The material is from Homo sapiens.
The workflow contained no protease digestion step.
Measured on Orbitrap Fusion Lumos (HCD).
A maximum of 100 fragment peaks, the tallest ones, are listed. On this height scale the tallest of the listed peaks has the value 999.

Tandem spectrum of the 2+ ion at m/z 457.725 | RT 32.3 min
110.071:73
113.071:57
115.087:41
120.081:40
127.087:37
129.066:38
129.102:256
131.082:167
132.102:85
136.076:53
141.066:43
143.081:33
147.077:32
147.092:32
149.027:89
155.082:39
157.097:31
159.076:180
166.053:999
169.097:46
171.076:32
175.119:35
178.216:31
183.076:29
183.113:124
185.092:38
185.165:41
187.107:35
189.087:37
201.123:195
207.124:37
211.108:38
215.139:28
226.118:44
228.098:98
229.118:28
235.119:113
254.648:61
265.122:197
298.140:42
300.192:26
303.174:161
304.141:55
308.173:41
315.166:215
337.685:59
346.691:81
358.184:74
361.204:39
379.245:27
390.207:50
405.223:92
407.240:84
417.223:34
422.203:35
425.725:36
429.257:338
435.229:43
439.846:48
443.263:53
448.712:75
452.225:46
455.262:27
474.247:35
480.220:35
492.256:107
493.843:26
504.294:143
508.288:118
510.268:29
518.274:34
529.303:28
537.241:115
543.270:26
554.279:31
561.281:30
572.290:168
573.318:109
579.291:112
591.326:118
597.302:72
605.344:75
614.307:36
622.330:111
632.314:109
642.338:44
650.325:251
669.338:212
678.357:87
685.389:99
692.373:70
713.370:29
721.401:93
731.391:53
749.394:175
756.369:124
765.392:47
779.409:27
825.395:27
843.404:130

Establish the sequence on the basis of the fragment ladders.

Precursor m/z = 457.725, charge = 2+, neutral mass = 913.435 Da.

The y ladder begins at 19.018 (water plus a proton) and is read from the C-terminus:
y1 166.053: +147.035 = M(+15.99)
y2 265.122: +99.069 = V
y4 435.229: +170.107 = a gap, perhaps A + V, or G + L/I
y5 572.290: +137.061 = H
y6 669.338: +97.048 = P
y7 756.369: +87.031 = S
y8 843.404: +87.035 = S
From the final y ion to the full peptide (MH+): 71.04 = A

b-ion series, N-terminus onward, starting at 1.007 (a proton):
b2 159.076: +158.069 = a gap, perhaps A + S, or G + T
b 480.220: +321.144 = residues not identified by this step
b 537.241: +57.021 = G
b 650.325: +113.084 = L/I
b 749.394: +99.069 = V
From the last b ion to the whole peptide (MH+, less water): 147.04 = M(+15.99)

The peptide that matches is ASSPHGLVM(ox), with a calculated mass of 913.433 Da. The ladders do not distinguish L from I.

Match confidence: 99%
Marked peaks:
  110.071 immonium H
  131.082 a2
  141.066 b2-H2O
  159.076 b2
  166.053 y1
  201.123 y2-CH4SO
  228.098 b3-H2O
  265.122 y2
  308.173 internal HGL
  390.207 y8-CH4SO++
  405.223 internal PHGL
  407.240 internal HGLV
  422.203 y8++
  425.725 precursor-CH4SO++
  435.229 y4
  452.225 a5
  480.220 b5
  504.294 internal PHGLV
  508.288 y5-CH4SO
  537.241 b6
  572.290 y5
  605.344 y6-CH4SO
  622.330 a7
  632.314 b7-H2O
  650.325 b7
  669.338 y6
  692.373 y7-CH4SO
  721.401 a8
  731.391 b8-H2O
  749.394 b8
  756.369 y7
  779.409 y8-CH4SO
  825.395 y8-H2O
  843.404 y8